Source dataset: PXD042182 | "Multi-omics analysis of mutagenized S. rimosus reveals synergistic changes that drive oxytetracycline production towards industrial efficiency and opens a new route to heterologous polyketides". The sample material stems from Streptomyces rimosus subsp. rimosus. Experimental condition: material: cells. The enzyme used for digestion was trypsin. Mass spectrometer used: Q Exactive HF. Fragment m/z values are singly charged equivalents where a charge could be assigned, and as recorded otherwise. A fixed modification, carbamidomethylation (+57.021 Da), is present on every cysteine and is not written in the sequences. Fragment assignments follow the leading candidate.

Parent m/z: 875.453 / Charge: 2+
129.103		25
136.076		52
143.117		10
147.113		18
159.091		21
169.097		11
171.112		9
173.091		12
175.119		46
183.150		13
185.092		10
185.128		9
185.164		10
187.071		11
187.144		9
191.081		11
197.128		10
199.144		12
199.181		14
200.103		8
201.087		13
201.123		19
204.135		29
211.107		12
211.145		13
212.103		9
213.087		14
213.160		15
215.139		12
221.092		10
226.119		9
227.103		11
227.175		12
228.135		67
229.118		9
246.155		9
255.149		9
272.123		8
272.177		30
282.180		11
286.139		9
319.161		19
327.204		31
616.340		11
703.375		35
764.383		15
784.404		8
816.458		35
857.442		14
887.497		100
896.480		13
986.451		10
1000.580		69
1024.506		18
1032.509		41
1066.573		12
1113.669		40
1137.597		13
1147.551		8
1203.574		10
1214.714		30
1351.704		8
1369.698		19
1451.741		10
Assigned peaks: immonium Y (136.076); y1 (175.119); b2 (221.092); y5 (616.340); y6 (703.375); y7 (816.458); y8 (887.497); y9 (1000.580); y10 (1113.669); y11 (1214.714)
Candidates, best first:
- YGEDATLIALSAQLER, probability 0.99
Elemental formula: C76H124N20O27 | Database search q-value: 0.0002 | Taxon: Streptomyces rimosus | Neutral mass: 1748.891 Da | Order taken from the database: Y1-G2, E3-A5, A12-E15